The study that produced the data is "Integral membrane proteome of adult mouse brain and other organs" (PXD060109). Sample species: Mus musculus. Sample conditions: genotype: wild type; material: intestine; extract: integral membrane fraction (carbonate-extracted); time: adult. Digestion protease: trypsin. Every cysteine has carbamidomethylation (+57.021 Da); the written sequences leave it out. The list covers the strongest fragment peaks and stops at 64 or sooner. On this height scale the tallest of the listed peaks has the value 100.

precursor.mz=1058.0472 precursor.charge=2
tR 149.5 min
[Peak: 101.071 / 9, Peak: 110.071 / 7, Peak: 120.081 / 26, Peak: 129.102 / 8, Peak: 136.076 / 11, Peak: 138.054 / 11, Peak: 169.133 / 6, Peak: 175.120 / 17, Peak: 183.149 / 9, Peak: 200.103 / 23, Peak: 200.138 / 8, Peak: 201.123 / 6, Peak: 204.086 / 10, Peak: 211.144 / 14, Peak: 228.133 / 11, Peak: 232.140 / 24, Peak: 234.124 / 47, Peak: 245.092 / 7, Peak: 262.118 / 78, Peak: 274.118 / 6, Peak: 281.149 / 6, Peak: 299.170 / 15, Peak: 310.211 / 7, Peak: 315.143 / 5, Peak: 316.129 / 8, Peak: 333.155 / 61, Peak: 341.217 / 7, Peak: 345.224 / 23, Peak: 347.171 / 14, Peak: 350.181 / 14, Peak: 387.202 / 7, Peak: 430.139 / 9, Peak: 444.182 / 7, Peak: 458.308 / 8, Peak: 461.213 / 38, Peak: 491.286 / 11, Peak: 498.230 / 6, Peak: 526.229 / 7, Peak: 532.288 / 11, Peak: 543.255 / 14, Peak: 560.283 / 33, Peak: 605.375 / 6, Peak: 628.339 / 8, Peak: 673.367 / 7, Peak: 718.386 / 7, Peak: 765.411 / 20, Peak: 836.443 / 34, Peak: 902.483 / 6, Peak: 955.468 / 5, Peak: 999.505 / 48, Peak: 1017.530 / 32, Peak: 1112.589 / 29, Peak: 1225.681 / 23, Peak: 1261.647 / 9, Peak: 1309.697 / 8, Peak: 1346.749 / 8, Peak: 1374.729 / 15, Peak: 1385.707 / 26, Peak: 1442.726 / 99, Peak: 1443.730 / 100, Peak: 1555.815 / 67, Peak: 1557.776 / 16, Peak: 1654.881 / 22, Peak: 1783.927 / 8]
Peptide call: NFAQVLGCLLYACFILGR - very strong, 99%
Chemical formula: C97H151N25O24S2
Monoisotopic mass: 2114.0805 Da
Precursor mass error: -0.3 ppm
Explained intensity: 80%
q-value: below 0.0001
From protein: Sterol O-acyltransferase 2 (Soat2, O88908)
Protein positions: 303-320
Taxon: Mus musculus
Neutral mass: 2114.080 Da
Fragment assignments: 1443.73: y12 isotope; 1442.73: y12; 262.12: b2; 1555.82: y13; 333.16: b3; 999.51: y8; 234.12: a2; 461.21: b4; 836.44: y7; 560.28: b5; 1112.59: y9; 120.08: imm F; 1385.71: y11; 232.14: y2; 345.22: y3; 1225.68: y10; 200.10: int(AQ); 1654.88: y14; 765.41: y6; 175.12: y1; 299.17: int(AQV); 347.17: int(FAQ); 543.26: b5-NH3; 532.29: a5; 228.13: int(QV); 136.08: imm Y; 101.07: imm Q; 1261.65: b11-H2O; 200.14: int(QV-CO); 458.31: y4; 316.13: b3-NH3; 245.09: b2-NH3; 673.37: b6; 341.22: int(QVL); 387.20: int(CLL); 605.38: y5; 315.14: b3-H2O